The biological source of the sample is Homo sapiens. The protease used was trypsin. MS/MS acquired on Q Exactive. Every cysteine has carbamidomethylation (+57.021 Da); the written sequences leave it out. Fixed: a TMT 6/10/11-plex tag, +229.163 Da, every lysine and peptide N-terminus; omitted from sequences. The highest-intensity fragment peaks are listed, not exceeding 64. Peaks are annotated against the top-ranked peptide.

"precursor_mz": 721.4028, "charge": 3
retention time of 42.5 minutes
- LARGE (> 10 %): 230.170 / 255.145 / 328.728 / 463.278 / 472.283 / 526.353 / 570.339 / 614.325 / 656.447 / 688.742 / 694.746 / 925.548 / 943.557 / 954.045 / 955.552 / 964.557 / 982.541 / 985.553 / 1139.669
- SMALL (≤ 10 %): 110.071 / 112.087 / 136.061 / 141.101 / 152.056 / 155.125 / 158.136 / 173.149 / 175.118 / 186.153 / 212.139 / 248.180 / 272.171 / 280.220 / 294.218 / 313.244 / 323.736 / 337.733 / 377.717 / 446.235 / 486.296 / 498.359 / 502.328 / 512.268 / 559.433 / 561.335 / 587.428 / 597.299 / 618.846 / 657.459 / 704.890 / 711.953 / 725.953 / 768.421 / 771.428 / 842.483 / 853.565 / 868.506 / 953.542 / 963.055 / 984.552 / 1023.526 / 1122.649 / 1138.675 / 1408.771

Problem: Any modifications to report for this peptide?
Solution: Yes, this peptide carries phosphorylation on S2.

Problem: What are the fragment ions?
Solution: [(175.118, "y1 +R"), (272.171, "y2 +P"), (446.235, "y4 +SS"), (614.325, "y6 +PA"), (486.296, "y7^2 +K"), (1139.669, "y9 +PA"), (570.339, "y9^2"), (1408.771, "y12 +PGD"), (704.890, "y12^2"), (587.428, "b1 +K"), (294.218, "b1^2"), (377.717, "b2^2 +S[Phospho]"), (1023.526, "b5 +PGD"), (512.268, "b5^2"), (255.145, "y2-NH3"), (597.299, "y6-NH3"), (1122.649, "y9-NH3"), (561.335, "y9-H2O^2"), (618.846, "y10-H2O^2"), (656.447, "b2-H3PO4"), (328.728, "b2-H3PO4^2"), (925.548, "b5-H3PO4"), (463.278, "b5-H3PO4^2"), (725.953, "b8-H3PO4^2"), (559.433, "a1"), (688.742, "precursor-H3PO4^3"), (526.353, "int(PAK)"), (112.087, "immonium R-NH3"), (230.170, "intact tag")]

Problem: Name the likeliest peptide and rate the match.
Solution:
  KS[Phospho]PGDPAKPASSPR	confident, 99%

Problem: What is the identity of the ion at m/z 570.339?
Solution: m/z 570.339 represents y9^2, namely the last 9 residues (PAKPASSPR), charge 2+.